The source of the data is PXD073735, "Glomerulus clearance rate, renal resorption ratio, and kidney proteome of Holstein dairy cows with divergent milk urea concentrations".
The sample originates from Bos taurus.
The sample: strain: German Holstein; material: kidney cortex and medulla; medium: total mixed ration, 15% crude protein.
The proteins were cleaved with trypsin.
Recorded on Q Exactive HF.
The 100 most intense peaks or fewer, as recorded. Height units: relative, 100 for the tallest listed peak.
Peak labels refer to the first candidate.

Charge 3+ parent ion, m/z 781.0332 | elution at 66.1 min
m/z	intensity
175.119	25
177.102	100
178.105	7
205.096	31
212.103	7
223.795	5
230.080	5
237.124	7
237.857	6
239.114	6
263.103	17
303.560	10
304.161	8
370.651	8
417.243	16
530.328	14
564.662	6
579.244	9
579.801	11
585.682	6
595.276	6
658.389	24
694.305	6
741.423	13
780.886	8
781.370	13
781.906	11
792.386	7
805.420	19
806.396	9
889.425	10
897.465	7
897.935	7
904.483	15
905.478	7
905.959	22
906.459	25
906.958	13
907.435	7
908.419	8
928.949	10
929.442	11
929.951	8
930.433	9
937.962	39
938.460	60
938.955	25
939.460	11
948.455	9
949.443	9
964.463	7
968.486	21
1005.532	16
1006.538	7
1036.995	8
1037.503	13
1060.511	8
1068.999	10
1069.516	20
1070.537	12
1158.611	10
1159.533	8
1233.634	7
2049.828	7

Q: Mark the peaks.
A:
ion	m/z
a2	177.102
y15²⁺+i	938.460
y15²⁺	937.962
b2	205.096
y15²⁺+2i	938.955
y15-CH4SO²⁺+i	906.459
y1	175.119
y5	658.389
y15-CH4SO²⁺	905.959
y7	968.486
y8	1069.516
y6	805.420
internal FD	263.103
y3	417.243
y8-CH4SO	1005.532
y7-CH4SO	904.483
y4	530.328
y15-CH4SO²⁺+2i	906.958
y17-CH4SO²⁺+i	1037.503
y6-CH4SO	741.423
y15²⁺+3i	939.460
y17²⁺	1068.999
y14²⁺	889.425
y15-H2O²⁺	928.949
y17-CH4SO²⁺	1036.995
y2	304.161
internal PN	212.103
a2+i	178.105
y8-CH4SO+i	1006.538
internal TH	239.114

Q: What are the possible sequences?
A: GFFDPNTHENLTYM[Oxidation]QLLER
Confidence: secure, 99%
Alternative assignments: none